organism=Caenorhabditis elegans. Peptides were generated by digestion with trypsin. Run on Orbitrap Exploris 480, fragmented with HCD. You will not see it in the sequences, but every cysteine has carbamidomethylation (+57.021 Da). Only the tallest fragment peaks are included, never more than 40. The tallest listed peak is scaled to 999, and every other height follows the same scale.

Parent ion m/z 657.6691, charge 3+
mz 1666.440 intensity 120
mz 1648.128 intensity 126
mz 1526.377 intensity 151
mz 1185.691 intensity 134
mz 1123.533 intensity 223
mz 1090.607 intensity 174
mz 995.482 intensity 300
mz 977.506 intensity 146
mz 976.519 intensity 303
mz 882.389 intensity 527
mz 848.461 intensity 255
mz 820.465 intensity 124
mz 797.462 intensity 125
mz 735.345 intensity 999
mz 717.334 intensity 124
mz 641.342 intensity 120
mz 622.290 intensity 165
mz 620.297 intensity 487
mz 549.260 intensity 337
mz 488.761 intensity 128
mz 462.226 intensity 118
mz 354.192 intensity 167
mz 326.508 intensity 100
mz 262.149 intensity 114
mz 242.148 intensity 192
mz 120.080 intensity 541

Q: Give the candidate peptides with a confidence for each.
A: LQHENIIQLFDASAESR - high, 99%

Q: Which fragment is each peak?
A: F immonium (120.080), y8 (882.389), y6 (620.297), y5 (549.260), b8 (976.519), y9 (995.482), b7 (848.461), y10 (1123.533), b2 (242.148), b5 (622.290), b8 2+ (488.761), a7 (820.465), y4 (462.226), y2 (262.149)

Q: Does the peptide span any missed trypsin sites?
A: Missed sites: 0.

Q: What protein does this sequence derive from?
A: Protein kinase domain-containing protein (gakh-1, Q20483), residues 90 to 106.

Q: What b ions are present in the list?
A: b2, b5, b7 and b8.

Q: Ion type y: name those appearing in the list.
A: y2, y4, y5, y6, y8, y9 and y10.